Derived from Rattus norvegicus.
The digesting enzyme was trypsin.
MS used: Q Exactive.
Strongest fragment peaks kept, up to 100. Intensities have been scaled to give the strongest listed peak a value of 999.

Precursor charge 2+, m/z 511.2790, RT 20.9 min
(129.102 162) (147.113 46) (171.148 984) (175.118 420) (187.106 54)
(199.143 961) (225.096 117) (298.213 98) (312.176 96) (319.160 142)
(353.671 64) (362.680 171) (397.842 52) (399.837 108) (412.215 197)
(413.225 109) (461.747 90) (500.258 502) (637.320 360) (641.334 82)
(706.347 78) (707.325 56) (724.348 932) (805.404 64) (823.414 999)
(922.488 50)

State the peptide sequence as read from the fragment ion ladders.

Precursor neutral mass is 1020.543 Da (m/z 511.2790, charge state 2+).

Starting from water plus a proton (19.018), the y series reads from the C-terminus:
y1 175.118: +156.100 = R
y2 312.176: +137.058 = H
y3 413.225: +101.049 = T
y4 500.258: +87.033 = S
y5 637.320: +137.062 = H
y6 724.348: +87.028 = S
y7 823.414: +99.066 = V
y8 922.488: +99.074 = V
Intact peptide (MH+) less the final y ion: 99.06 = V

Here is the b series, read from the N-terminus and starting from a proton (1.007):
b2 199.143: +198.136 = maybe V + V
b3 298.213: +99.070 = V

The peptide matched here is VVVSHSTHR; its mass is calculated as 1020.546 Da.

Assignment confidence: secure
Annotated peaks: 171.148 [a2], 175.118 [y1], 187.106 [internal VS], 199.143 [b2], 225.096 [internal SH], 298.213 [b3], 312.176 [y2], 319.160 [y5²⁺], 353.671 [y6-H2O²⁺], 362.680 [y6²⁺], 412.215 [y7²⁺], 413.225 [y3], 461.747 [y8²⁺], 500.258 [y4], 637.320 [y5], 706.347 [y6-H2O], 707.325 [y6-NH3], 724.348 [y6], 805.404 [y7-H2O], 823.414 [y7], 922.488 [y8]